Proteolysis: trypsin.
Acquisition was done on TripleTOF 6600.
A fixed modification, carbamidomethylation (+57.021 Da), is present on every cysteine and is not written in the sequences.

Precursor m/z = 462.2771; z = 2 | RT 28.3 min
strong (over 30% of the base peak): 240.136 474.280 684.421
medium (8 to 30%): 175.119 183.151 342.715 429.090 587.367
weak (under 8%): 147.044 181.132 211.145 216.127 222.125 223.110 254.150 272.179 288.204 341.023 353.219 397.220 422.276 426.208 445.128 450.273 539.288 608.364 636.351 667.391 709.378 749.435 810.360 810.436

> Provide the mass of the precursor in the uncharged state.
It comes to 922.540 Da, via (m/z − 1.00728) × 2.

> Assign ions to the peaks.
175.12	y1
183.15	int PI-CO
211.15	int PI
222.13	b2-H2O
223.11	b2-NH3
240.14	b2
288.20	y2
342.72	y5++
422.28	a4
450.27	b4
474.28	y3
587.37	y4
636.35	b5
667.39	y5-NH3
684.42	y5
749.44	b6

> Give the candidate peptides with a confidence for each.
(-17.03)-QKPIWLR (near certain, 99%)